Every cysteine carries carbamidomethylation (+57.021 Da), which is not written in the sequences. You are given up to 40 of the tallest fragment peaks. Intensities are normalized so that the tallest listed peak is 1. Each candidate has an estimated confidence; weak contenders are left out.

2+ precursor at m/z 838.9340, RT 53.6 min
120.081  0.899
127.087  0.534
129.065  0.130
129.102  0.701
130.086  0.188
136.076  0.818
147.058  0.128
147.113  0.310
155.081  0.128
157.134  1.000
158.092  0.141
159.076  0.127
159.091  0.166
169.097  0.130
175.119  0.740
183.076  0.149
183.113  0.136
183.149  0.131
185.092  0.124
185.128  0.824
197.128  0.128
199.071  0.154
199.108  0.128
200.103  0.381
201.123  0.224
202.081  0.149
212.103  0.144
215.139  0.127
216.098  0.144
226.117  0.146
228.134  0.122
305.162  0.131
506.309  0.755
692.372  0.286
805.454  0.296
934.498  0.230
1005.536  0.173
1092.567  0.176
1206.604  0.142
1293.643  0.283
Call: AIAQSNSAEIADALFR
Probability: 50%
Other contenders: AIAQSNSAEIADAIFR (50%)
The sequence fits with Ile and with Leu.
Identified fragments (best match):
* 120.081 = Imm-F
* 157.134 = a2
* 158.092 = y1-NH3
* 159.076 = int SA
* 175.119 = y1
* 185.128 = b2
* 200.103 = int AQ
* 202.081 = int SN
* 216.098 = int QS
* 305.162 = y2-NH3
* 506.309 = y4
* 692.372 = y6
* 805.454 = y7
* 934.498 = y8
* 1005.536 = y9
* 1092.567 = y10
* 1206.604 = y11
* 1293.643 = y12

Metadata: Peptides were generated by digestion with trypsin. Fragmentation was carried out by HCD.